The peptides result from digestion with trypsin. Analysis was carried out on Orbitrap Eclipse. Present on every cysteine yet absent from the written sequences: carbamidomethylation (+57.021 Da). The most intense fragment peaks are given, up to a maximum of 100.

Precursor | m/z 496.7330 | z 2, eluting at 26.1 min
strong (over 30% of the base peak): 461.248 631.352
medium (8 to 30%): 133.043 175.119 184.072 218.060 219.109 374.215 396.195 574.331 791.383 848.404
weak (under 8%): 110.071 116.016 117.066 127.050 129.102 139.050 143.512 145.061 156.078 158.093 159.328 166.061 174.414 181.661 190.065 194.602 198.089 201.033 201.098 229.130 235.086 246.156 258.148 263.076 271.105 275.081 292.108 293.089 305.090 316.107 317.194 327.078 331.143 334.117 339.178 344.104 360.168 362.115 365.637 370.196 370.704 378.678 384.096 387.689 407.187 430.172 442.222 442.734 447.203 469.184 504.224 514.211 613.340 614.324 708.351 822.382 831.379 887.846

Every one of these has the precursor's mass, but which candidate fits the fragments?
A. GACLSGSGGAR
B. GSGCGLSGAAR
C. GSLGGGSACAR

B. A count of matched b and y ions gives 2 for A, 12 for B and 5 for C.

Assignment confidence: 0.99
Peak assignments: 117.07 (a2), 127.05 (b2-H2O), 133.04 (C(cam) immonium), 145.06 (b2), 158.09 (y1-NH3), 175.12 (y1), 184.07 (b3-H2O), 190.07 (int GC-CO), 218.06 (int GC), 229.13 (y2-NH3), 246.16 (y2), 275.08 (int GCG), 305.09 (int SGC), 317.19 (y3), 331.14 (int CGL), 334.12 (a4), 344.10 (b4-H2O), 362.12 (b4), 374.22 (y4), 396.20 (y8++), 461.25 (y5), 514.21 (b6-H2O), 574.33 (y6), 613.34 (y7-H2O), 614.32 (y7-NH3), 631.35 (y7), 791.38 (y8), 831.38 (y9-NH3), 848.40 (y9)